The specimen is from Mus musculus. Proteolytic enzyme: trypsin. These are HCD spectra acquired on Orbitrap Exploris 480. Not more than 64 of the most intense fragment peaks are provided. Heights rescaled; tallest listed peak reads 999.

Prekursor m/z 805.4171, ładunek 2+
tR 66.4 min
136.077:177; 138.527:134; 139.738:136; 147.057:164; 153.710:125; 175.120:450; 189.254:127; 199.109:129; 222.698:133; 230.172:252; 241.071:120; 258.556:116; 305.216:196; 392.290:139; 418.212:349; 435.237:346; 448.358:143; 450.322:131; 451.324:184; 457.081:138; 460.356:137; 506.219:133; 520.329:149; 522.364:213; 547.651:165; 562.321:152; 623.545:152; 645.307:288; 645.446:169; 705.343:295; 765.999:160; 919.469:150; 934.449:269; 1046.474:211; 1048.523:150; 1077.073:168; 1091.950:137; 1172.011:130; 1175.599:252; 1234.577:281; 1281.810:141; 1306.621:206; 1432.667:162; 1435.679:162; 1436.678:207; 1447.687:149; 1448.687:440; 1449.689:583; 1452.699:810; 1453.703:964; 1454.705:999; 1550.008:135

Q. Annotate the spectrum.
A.
175.120  y1
435.237  y3
919.469  y7
1234.577  y10
562.321  b3
934.449  b6
1175.599  b8
418.212  y3-NH3
136.077  immonium Y
305.216  intact tag

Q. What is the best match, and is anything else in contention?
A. (+304.21)-AGEEDQLQPYR
How sure: 99%